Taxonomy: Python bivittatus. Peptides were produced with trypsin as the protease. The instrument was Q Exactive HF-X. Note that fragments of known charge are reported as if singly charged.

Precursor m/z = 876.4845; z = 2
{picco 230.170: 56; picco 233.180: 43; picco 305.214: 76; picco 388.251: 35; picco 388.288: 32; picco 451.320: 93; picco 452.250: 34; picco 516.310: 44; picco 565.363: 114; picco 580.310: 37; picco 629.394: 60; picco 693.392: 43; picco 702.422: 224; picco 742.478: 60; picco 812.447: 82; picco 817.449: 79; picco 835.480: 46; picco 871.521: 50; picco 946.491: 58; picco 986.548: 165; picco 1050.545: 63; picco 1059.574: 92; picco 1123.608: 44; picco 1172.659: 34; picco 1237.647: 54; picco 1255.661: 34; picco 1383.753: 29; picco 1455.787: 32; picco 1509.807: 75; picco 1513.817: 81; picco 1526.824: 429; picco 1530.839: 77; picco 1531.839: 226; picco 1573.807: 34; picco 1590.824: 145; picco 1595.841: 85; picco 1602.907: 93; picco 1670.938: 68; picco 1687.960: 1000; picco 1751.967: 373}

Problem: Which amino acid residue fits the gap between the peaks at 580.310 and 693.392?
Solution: The residue matching the gap of 113.082 is leucine or isoleucine (L/I), residue mass 113.084.

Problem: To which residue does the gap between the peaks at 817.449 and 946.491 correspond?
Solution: The interval measures 129.042 and matches glutamate (E), residue mass 129.043.

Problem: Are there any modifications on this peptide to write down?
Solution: Modified: yes (a TMTpro tag on the N-terminus, oxidation on M1 and a TMTpro tag on K9).

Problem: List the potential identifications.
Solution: [TMTpro]-M[Oxidation]QILEDHNK[TMTpro], probability 99%

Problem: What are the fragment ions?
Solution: {"305.21": "whole tag", "451.32": "y(1)", "452.25": "b(1)", "516.31": "b(2)-CH4SO", "565.36": "y(2)", "580.31": "b(2)", "629.39": "b(3)-CH4SO", "693.39": "b(3)", "702.42": "y(3)", "742.48": "b(4)-CH4SO", "817.45": "y(4)", "871.52": "b(5)-CH4SO", "946.49": "y(5)", "986.55": "b(6)-CH4SO", "1050.55": "b(6)", "1059.57": "y(6)", "1123.61": "b(7)-CH4SO", "1172.66": "y(7)", "1237.65": "b(8)-CH4SO", "1751.97": "precursor"}

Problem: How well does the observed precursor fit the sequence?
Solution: The expected m/z is 876.4839, making the error +0.7 ppm.

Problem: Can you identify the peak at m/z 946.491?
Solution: The ion y(5) gives the peak at m/z 946.491; it corresponds to the last 5 residues (EDHNK), charge 1+.

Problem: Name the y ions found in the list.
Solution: y1, y2, y3, y4, y5, y6 and y7.